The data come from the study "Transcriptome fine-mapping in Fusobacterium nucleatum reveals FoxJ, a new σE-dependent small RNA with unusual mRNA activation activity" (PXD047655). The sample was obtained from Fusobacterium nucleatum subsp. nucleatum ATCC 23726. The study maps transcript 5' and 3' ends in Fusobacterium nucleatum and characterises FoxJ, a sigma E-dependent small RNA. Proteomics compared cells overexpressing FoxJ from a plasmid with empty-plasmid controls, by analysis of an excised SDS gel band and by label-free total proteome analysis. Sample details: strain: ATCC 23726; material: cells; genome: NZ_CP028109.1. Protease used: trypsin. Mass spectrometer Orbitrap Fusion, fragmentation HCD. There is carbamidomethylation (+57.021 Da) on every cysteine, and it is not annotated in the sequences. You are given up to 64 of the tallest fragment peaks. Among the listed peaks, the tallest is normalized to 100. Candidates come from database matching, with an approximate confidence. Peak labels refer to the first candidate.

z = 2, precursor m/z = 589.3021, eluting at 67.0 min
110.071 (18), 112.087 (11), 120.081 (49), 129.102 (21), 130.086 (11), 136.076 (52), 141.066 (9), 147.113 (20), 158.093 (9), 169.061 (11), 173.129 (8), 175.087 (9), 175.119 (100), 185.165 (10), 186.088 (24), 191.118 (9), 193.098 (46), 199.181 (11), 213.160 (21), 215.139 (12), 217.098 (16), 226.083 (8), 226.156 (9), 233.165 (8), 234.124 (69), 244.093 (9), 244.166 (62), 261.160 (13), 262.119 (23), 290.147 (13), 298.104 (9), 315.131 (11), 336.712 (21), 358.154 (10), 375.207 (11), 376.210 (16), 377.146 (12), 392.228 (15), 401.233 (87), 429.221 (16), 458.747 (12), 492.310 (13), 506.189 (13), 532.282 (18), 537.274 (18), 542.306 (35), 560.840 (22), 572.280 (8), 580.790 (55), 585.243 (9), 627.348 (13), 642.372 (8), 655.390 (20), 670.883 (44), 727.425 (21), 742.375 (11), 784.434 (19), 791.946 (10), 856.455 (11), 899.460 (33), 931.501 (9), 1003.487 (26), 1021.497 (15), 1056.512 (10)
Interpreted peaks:
112.087 imm R-NH3
120.081 imm F
158.093 y1-NH3
175.119 y1
234.124 a2
262.119 b2
290.147 y2
336.712 y5 2+
377.146 b3
392.228 y6-H2O 2+
401.233 y6 2+
429.221 y3-NH3
458.747 y7 2+
506.189 b4
532.282 y8 2+
542.306 y4-NH3
580.790 precursor-NH3 2+
655.390 y5-NH3
784.434 y6-NH3
899.460 y7-NH3
1003.487 b8
Matches:
* NFDEIIRDR (prob. 0.99)
PTMs: none; Calculated monoisotopic mass: 1176.5887 Da; Mass error: +0.8 ppm; Share of listed intensity explained: 49%; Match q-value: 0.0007; Protein: Tetratricopeptide repeat protein (HMPREF0397_1026, D5RCU1); Species: Fusobacterium nucleatum; Observed mass: 1176.590 Da; Residues whose order the peaks leave open: I5-R7